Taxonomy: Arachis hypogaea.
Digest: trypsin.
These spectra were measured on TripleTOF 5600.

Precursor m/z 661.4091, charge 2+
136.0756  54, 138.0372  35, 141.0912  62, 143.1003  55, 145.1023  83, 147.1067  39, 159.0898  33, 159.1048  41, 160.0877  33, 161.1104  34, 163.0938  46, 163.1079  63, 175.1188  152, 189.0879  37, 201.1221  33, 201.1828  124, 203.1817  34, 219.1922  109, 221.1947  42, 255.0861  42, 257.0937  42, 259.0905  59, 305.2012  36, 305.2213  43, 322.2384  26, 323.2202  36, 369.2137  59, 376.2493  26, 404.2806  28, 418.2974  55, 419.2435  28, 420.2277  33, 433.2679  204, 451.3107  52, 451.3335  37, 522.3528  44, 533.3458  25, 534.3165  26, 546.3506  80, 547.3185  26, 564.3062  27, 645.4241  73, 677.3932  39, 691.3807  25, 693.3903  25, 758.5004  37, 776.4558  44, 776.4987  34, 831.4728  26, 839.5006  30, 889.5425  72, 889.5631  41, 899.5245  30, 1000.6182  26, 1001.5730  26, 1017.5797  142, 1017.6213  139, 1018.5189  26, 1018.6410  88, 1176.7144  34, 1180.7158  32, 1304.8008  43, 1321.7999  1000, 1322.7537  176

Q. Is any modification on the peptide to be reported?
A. Yes, as follows: an iTRAQ 8-plex tag on the N-terminus.

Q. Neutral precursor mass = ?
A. The neutral mass is 1320.804 Da, from (m/z − 1.00728) × 2.

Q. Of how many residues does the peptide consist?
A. Peptide length = 8 residues.

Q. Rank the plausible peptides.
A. [iTRAQ8plex]-QLVLFIER
How sure: 99%
Close rivals: n/a

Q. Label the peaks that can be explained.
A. y1 = 175.1188, b1 = 433.2679, b2 = 546.3506, y4 = 564.3062, b3 = 645.4241, y5 = 677.3932, b4 = 758.5004, y6 = 776.4558, y7 = 889.5425, b6 = 1018.6410, precursor = 1321.7999